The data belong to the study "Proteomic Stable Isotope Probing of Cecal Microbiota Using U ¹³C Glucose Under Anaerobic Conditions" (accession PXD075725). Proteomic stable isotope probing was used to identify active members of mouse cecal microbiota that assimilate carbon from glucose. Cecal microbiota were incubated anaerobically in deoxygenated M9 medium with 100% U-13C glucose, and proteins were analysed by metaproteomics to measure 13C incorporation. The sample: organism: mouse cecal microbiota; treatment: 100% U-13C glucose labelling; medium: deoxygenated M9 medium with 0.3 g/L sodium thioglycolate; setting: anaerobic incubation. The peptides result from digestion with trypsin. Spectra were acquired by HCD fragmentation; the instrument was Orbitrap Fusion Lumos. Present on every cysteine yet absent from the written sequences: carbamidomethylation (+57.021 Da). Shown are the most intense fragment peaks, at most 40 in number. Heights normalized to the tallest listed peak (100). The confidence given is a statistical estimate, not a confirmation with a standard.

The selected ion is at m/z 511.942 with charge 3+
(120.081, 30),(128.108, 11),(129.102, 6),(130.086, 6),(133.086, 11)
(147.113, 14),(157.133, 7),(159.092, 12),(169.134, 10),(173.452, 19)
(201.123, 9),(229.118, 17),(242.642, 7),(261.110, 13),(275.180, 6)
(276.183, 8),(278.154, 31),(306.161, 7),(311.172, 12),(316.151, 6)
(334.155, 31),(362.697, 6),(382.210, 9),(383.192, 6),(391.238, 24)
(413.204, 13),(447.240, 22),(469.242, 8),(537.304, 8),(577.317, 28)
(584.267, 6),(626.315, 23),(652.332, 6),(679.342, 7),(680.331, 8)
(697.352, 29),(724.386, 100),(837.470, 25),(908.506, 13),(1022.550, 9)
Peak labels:
147.11,y1 +K
278.15,y2 +M
391.24,y3 +I
577.32,y4 +W
724.39,y5 +F
362.70,y5²⁺
837.47,y6 +I
908.51,y7 +A
1022.55,y8 +N
229.12,b2 +ID
316.15,b3 +S
413.20,b4 +P
626.32,b6 +VN
697.35,b7 +A
129.10,y1-H2O
130.09,y1-NH3
679.34,b7-H2O
680.33,b7-NH3
201.12,a2
306.16,int FW-CO
311.17,int PVN
334.16,int FW
382.21,int PVNA
447.24,int IFW
120.08,immonium F
159.09,immonium W
Proposed sequence: IDSPVNAIFWIMK
Reliability: 0.99
Calculated mass: 1532.8061 Da; Matched intensity: 80%; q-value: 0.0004